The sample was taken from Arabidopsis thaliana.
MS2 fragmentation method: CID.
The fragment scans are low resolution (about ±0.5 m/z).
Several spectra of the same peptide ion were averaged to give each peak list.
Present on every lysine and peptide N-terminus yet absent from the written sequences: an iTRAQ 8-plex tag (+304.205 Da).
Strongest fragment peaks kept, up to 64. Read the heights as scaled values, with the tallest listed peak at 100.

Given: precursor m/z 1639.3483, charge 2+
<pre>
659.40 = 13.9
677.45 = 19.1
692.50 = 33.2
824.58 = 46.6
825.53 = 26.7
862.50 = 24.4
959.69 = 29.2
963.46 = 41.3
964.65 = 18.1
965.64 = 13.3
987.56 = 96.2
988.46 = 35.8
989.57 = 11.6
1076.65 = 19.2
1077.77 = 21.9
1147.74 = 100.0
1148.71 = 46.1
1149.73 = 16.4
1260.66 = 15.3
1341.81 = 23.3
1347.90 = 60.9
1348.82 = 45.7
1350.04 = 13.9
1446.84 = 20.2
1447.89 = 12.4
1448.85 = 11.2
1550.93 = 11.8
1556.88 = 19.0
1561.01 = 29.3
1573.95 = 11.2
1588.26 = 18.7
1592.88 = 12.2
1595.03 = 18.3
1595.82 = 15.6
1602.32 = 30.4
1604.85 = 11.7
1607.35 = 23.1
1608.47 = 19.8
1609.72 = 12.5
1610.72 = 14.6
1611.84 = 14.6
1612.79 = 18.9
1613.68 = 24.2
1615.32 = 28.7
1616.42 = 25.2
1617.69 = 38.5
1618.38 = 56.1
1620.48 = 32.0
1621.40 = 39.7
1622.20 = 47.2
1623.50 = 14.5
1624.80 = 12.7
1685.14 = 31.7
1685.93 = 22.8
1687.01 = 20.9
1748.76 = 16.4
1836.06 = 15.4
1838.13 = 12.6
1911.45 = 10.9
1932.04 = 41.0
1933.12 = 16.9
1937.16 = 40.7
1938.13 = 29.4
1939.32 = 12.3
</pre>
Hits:
#1 SITAFYPQETSTSNVSIAITGLGPDFTR [99%]
Monoisotopic mass: 3276.6821 Da
Matched intensity: 51%
Bonds covered: 14 of 27
Taxon: Arabidopsis thaliana
Residues the ladder does not order: S1-A4, P7-E9, S11-S13, G21-L22, G23-R28
Fragment matches:
  659.40 b4-18
  677.45 b4
  692.50 y6
  824.58 b5
  825.53 b5 iso1
  862.50 y8
  959.69 a6
  963.46 y9
  964.65 y9 iso1
  987.56 b6
  988.46 b6 iso1
  1076.65 y10
  1147.74 y11
  1148.71 y11 iso1
  1260.66 y12
  1341.81 b9
  1347.90 y13
  1348.82 y13 iso1
  1446.84 y14
  1447.89 y14 iso1
  1561.01 y15
  1612.79 b12-18
  1836.06 y18
  1937.16 y19
  1938.13 y19 iso1